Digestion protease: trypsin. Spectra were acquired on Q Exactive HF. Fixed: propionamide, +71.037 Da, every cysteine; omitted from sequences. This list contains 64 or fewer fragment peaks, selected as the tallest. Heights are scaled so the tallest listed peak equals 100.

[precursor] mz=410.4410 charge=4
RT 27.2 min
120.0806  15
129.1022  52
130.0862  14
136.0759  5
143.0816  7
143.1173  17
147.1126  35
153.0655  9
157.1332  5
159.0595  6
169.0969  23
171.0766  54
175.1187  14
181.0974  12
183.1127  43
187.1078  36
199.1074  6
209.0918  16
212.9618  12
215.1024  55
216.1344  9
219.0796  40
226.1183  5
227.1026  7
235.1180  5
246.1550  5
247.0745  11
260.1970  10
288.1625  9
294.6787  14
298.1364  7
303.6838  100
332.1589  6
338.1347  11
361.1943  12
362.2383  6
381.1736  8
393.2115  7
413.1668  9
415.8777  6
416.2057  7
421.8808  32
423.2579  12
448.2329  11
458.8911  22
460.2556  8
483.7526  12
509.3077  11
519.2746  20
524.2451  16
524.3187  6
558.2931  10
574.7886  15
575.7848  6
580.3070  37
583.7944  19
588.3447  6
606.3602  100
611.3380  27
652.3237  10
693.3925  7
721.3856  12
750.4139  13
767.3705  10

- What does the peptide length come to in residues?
  It contains 14 residues.

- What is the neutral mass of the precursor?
  A neutral mass of 1637.735 Da follows from (m/z − 1.00728) × 4.

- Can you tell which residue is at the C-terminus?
  Arginine [R].

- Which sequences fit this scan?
  DMEPEAAKDKDSFR
Est. probability: 0.99

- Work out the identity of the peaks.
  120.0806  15 immonium F
129.1022  52 unassigned
130.0862  14 unassigned
136.0759  5 unassigned
143.0816  7 unassigned
143.1173  17 unassigned
147.1126  35 unassigned
153.0655  9 unassigned
157.1332  5 unassigned
159.0595  6 unassigned
169.0969  23 unassigned
171.0766  54 unassigned
175.1187  14 y1
181.0974  12 unassigned
183.1127  43 unassigned
187.1078  36 unassigned
199.1074  6 unassigned
209.0918  16 unassigned
212.9618  12 unassigned
215.1024  55 unassigned
216.1344  9 unassigned
219.0796  40 a2
226.1183  5 unassigned
227.1026  7 unassigned
235.1180  5 unassigned
246.1550  5 unassigned
247.0745  11 b2
260.1970  10 unassigned
288.1625  9 unassigned
294.6787  14 unassigned
298.1364  7 unassigned
303.6838  100 unassigned
332.1589  6 unassigned
338.1347  11 unassigned
361.1943  12 unassigned
362.2383  6 unassigned
381.1736  8 unassigned
393.2115  7 unassigned
413.1668  9 unassigned
415.8777  6 unassigned
416.2057  7 unassigned
421.8808  32 y11^3
423.2579  12 unassigned
448.2329  11 y7^2
458.8911  22 unassigned
460.2556  8 unassigned
483.7526  12 y8^2
509.3077  11 unassigned
519.2746  20 y9^2
524.2451  16 y4
524.3187  6 unassigned
558.2931  10 unassigned
574.7886  15 y10-H2O^2
575.7848  6 unassigned
580.3070  37 unassigned
583.7944  19 y10^2
588.3447  6 unassigned
606.3602  100 unassigned
611.3380  27 unassigned
652.3237  10 unassigned
693.3925  7 unassigned
721.3856  12 unassigned
750.4139  13 unassigned
767.3705  10 y6

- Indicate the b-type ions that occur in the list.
  b2.

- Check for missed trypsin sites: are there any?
  The missed-cleavage count is 2, with no cut after K8 and K10.